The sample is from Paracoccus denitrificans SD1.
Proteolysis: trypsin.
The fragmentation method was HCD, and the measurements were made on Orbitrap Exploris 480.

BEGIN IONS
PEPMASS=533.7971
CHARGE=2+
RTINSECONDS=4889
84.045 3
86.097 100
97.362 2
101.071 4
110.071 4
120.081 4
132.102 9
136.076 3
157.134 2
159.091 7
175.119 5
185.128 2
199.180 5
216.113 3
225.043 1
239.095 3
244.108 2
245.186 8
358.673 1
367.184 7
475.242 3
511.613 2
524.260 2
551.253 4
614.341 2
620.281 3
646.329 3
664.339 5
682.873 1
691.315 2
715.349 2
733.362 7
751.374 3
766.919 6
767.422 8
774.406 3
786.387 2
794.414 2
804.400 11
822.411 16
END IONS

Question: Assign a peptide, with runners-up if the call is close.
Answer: EHGLNLSAIL 99%

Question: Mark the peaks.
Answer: 84.05 imm(E-H2O), 86.10 imm(L/I), 110.07 imm(H), 132.10 y1, 157.13 internal-AI-CO, 185.13 internal-AI, 245.19 y2, 367.18 b7-H2O++, 551.25 b5, 646.33 b6-H2O, 664.34 b6, 733.36 b7-H2O, 751.37 b7, 794.41 a8, 804.40 b8-H2O, 822.41 b8